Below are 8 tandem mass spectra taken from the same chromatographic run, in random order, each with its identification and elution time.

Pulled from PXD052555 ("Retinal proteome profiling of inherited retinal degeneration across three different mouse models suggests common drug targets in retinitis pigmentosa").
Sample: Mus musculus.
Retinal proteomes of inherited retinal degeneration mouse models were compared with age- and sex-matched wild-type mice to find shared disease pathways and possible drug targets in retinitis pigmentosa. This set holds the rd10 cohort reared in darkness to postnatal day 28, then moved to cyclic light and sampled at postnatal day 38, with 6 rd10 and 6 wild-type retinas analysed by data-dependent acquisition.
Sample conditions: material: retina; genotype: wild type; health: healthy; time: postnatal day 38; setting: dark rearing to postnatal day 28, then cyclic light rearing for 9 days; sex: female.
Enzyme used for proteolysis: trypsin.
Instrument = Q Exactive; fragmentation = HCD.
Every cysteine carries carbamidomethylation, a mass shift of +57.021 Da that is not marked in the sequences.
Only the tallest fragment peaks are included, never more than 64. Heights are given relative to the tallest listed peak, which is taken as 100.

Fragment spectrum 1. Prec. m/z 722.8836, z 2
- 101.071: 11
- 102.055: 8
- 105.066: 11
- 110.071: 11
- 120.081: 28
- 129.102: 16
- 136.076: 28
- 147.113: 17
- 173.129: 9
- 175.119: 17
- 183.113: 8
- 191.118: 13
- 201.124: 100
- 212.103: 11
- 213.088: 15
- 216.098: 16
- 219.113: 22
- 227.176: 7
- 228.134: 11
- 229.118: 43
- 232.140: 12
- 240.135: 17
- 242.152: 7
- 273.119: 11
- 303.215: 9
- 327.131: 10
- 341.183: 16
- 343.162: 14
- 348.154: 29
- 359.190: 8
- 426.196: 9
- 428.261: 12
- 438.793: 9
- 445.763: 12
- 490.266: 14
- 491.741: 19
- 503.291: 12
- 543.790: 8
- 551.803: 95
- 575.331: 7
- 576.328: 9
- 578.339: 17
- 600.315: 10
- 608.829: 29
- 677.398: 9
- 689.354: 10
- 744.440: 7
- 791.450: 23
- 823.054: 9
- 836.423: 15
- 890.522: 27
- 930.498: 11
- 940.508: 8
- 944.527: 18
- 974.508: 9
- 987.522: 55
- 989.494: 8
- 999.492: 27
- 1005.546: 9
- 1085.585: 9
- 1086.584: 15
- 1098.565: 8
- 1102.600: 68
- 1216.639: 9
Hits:
#1 DLNPDVNVFQRK (near certain)
Explained peaks:
  147.113 y1+
  303.215 y2+
  578.339 y4+
  791.450 y6+
  890.522 y7+
  445.763 y7++
  1005.546 y8+
  1102.600 y9+
  551.803 y9++
  1216.639 y10+
  608.829 y10++
  229.118 b2+
  343.162 b3+
  129.102 y1-H2O+
  987.522 y8-H2O+
  1085.585 y9-NH3+
  600.315 y10-NH3++
  201.124 a2+
  212.103 internal-NP
  213.088 internal-PD
  228.134 internal-LN
  327.131 internal-NPD
  426.196 internal-NPDV
  101.071 Imm-Q
  120.081 Imm-F
Probably mixed in: FAEVYFAQSQQK (2+, m/z 723.36): b2+ 219.113, b3+ 348.154, y6+ 689.354, y7+ 836.423, y8+ 999.492
Elution time: 69.6 minutes

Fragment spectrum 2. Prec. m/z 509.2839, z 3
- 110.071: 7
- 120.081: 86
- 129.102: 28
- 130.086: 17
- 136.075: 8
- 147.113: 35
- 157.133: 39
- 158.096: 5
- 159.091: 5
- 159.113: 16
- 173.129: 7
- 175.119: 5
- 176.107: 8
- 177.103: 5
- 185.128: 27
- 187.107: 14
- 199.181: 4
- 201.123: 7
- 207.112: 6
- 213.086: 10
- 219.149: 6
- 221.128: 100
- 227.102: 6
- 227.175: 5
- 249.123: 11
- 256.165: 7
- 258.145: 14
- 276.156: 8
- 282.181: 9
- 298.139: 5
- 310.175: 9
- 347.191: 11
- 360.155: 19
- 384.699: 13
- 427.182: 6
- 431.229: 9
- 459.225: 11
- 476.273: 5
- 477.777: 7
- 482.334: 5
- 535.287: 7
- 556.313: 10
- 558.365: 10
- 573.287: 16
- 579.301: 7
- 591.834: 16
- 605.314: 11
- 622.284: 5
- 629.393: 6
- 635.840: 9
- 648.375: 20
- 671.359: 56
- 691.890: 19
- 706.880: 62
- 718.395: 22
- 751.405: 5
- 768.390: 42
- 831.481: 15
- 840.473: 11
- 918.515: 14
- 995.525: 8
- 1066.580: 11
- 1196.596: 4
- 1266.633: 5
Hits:
#1 IAALWRELPEAEK (near certain)
Explained peaks:
  147.113 y1+
  276.156 y2+
  347.191 y3+
  573.287 y5+
  579.301 y9++
  635.840 y10++
  671.359 y11++
  706.880 y12++
  185.128 b2+
  256.165 b3+
  840.473 b7+
  129.102 y1-H2O+
  130.086 y1-NH3+
  258.145 y2-H2O+
  157.133 a2+
  298.139 internal-PEA
  427.182 internal-PEAE
  159.091 Imm-W
Elution time: 87.1 minutes

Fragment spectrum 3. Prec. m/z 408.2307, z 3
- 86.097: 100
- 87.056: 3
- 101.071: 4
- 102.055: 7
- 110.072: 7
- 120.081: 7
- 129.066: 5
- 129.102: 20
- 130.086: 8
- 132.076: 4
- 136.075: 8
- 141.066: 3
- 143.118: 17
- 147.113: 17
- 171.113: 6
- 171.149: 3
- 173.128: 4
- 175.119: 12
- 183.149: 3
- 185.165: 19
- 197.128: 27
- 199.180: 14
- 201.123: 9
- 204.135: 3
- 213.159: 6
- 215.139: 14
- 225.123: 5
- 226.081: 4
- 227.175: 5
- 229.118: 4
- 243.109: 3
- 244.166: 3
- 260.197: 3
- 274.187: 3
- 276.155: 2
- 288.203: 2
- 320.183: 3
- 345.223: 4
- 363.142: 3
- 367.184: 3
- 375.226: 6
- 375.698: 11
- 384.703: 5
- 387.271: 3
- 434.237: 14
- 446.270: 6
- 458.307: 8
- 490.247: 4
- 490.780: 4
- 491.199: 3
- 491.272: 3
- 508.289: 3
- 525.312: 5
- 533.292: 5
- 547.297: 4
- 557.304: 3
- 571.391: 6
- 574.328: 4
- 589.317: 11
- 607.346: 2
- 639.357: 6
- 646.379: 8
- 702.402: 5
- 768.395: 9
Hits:
#1 ELLVENHQLK (near certain)
Explained peaks:
  147.113 y1+
  260.197 y2+
  525.312 y4+
  639.357 y5+
  320.183 y5++
  768.395 y6+
  384.703 y6++
  434.237 y7++
  490.780 y8++
  129.102 y1-H2O+
  130.086 y1-NH3+
  508.289 y4-NH3+
  375.698 y6-H2O++
  225.123 b2-H2O+
  102.055 a1+
  215.139 a2+
  185.165 internal-LV-CO
  201.123 internal-VE-CO
  213.159 internal-LV
  229.118 internal-VE
  86.097 Imm-L/I
  87.056 Imm-N
  101.071 Imm-Q
  110.072 Imm-H
Probably mixed in: ILVDVEK (2+, m/z 408.25): b2+ 227.175, y2+ 276.155, y3+ 375.226, y4+ 490.247, y5+ 589.317, y6+ 702.402
Elution time: 45.5 minutes

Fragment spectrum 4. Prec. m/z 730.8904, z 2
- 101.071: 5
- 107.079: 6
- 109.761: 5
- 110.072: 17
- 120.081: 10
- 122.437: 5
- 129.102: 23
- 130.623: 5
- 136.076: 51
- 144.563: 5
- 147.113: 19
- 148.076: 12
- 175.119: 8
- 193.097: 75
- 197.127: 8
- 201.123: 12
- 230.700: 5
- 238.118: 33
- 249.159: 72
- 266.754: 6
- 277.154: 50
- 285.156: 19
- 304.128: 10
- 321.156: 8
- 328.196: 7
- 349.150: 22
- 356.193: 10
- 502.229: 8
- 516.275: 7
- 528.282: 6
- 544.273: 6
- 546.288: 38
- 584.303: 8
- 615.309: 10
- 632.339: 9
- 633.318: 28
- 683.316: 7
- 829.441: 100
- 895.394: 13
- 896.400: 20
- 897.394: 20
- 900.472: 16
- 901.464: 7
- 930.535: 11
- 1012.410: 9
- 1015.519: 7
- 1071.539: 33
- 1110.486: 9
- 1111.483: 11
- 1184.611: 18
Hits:
#1 YLLGNAPVSPSSQK (near certain)
Explained peaks:
  147.113 y1+
  546.288 y5+
  633.318 y6+
  829.441 y8+
  900.472 y9+
  1071.539 y11+
  277.154 b2+
  632.339 b6+
  129.102 y1-H2O+
  528.282 y5-H2O+
  584.303 y12-NH3++
  544.273 b5-NH3+
  615.309 b6-NH3+
  249.159 a2+
  197.127 internal-PV
  285.156 internal-LGN
  356.193 internal-LGNA
  101.071 Imm-Q
  136.076 Imm-Y
Elution time: 62.7 minutes

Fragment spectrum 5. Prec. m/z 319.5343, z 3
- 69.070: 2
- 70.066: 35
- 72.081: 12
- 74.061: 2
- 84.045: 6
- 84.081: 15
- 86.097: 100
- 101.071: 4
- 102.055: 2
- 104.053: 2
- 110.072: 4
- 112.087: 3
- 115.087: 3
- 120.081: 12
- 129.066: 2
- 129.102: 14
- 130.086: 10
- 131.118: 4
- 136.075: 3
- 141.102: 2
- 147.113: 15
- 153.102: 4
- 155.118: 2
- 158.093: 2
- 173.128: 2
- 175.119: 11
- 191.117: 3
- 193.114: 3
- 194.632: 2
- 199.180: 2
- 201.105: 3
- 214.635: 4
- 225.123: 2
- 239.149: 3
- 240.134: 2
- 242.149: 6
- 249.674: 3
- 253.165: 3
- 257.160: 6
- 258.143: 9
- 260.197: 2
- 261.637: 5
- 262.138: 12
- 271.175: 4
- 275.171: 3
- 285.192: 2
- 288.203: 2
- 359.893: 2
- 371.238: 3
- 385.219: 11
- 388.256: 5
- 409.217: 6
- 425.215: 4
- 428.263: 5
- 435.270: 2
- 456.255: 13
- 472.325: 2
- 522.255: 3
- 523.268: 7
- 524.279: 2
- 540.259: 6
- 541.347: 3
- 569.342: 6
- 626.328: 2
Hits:
#1 IRDALIQK (near certain)
Explained peaks:
  147.113 y1+
  74.061 y1++
  275.171 y2+
  388.256 y3+
  194.632 y3++
  385.219 b3+
  193.114 b3++
  456.255 b4+
  569.342 b5+
  129.102 y1-H2O+
  130.086 y1-NH3+
  257.160 y2-H2O+
  258.143 y2-NH3+
  253.165 b2-NH3+
  428.263 a4+
  541.347 a5+
  242.149 internal-IQ
  84.045 Imm-Q-NH3
  84.081 Imm-K-NH3
  86.097 Imm-L/I
  101.071 Imm-Q
  112.087 Imm-R-NH3
Elution time: 28.2 minutes

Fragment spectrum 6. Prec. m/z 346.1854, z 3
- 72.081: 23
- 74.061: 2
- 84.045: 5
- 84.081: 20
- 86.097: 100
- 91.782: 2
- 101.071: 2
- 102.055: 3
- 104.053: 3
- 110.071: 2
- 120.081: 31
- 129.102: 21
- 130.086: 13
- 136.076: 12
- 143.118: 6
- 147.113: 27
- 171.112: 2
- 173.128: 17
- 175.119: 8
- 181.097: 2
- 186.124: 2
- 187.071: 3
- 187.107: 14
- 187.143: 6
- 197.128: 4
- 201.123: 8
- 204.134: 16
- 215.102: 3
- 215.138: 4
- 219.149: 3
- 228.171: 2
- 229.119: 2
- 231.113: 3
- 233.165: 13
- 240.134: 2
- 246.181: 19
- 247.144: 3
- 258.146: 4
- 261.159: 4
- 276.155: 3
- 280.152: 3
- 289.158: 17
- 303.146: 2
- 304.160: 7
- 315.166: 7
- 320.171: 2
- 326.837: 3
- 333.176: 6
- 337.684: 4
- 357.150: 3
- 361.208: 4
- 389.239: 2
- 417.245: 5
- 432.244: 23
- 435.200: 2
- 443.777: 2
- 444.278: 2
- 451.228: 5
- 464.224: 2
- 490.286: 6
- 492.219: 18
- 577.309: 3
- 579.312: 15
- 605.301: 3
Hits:
#1 YRDGIADVK (near certain)
Explained peaks:
  147.113 y1+
  74.061 y1++
  246.181 y2+
  361.208 y3+
  432.244 y4+
  320.171 b2+
  435.200 b3+
  492.219 b4+
  605.301 b5+
  129.102 y1-H2O+
  130.086 y1-NH3+
  228.171 y2-H2O+
  303.146 b2-NH3+
  464.224 a4+
  577.309 a5+
  143.118 internal-GI-CO
  171.112 internal-GI
  187.071 internal-AD
  187.107 internal-DV-CO
  215.102 internal-DV
  72.081 Imm-V
  84.081 Imm-K-NH3
  86.097 Imm-L/I
  136.076 Imm-Y
Elution time: 27.7 minutes

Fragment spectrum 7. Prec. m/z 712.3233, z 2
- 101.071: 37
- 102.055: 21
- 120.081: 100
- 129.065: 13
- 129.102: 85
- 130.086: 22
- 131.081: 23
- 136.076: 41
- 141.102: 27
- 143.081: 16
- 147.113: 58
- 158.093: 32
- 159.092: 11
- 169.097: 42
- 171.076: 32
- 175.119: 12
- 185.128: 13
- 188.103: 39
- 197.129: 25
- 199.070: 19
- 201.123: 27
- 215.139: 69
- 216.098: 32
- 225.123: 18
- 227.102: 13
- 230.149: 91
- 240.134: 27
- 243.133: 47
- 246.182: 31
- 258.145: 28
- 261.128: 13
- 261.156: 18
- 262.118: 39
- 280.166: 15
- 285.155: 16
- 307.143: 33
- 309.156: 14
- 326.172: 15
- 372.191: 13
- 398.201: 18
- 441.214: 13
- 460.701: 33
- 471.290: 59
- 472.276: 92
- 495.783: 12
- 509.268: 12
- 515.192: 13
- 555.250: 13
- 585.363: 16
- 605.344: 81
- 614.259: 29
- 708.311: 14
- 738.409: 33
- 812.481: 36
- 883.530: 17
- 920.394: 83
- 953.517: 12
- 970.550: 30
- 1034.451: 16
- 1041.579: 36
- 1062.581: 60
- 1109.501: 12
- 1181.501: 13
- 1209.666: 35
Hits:
#1 ELFNPDCAAVCK (near certain)
Explained peaks:
  147.113 y1+
  307.143 y2+
  708.311 y6+
  920.394 y8+
  460.701 y8++
  1181.501 y10+
  243.133 b2+
  129.102 y1-H2O+
  130.086 y1-NH3+
  225.123 b2-H2O+
  372.191 b3-H2O+
  102.055 a1+
  215.139 a2+
  515.192 internal-PDCAA
  614.259 internal-PDCAAV
  120.081 Imm-F
Elution time: 68.3 minutes

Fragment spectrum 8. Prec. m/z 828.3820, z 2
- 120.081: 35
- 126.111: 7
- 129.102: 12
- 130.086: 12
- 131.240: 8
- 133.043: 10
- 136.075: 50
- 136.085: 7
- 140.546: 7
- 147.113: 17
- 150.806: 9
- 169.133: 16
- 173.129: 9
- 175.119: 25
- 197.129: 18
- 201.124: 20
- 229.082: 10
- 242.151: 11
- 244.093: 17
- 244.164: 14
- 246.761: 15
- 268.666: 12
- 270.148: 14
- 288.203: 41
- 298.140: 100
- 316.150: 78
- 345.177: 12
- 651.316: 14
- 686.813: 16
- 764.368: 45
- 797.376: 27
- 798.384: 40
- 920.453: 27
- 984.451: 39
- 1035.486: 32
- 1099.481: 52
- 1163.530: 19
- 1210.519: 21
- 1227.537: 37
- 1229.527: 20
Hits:
#1 DSLLQDGEFTM(ox)DLR (near certain)
Explained peaks:
  175.119 y1+
  288.203 y2+
  651.316 y5+
  798.384 y6+
  984.451 y8+
  1099.481 y9+
  1227.537 y10+
  316.150 b3+
  920.453 y8-CH4SO+
  1163.530 y10-CH4SO+
  1210.519 y10-NH3+
  298.140 b3-H2O+
  173.129 internal-SL-CO
  201.124 internal-SL
  242.151 internal-LQ
  244.093 internal-QD
  120.081 Imm-F
Elution time: 100.3 minutes